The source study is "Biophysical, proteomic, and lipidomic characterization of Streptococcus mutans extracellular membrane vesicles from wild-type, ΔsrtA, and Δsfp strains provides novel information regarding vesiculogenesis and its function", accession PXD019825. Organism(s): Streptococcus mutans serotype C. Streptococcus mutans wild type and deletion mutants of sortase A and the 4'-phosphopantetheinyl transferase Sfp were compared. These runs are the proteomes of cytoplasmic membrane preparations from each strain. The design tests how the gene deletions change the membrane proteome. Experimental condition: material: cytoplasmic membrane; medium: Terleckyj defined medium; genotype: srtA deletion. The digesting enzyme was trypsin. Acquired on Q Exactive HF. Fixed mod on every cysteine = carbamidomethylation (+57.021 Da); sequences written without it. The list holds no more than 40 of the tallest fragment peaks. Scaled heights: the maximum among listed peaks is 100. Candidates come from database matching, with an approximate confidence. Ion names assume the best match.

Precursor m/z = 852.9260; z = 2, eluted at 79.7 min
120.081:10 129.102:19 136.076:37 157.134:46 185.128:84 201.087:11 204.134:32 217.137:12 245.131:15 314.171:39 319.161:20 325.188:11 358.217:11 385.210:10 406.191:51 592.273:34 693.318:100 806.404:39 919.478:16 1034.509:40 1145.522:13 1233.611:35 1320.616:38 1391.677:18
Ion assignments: 129.102 y1-18, 157.134 a2, 185.128 b2, 201.087 int(AE), 204.134 y2, 314.171 b3, 319.161 y3, 385.210 b4, 406.191 y4, 592.273 y5, 693.318 y6, 806.404 y7, 919.478 y8, 1034.509 y9, 1233.611 y11, 1391.677 y13
Sequence: LAEASAQDLITWSDGK
Posterior probability: 99%
Mods: none | Matched intensity: 80% | Bond coverage: 12 of 15 | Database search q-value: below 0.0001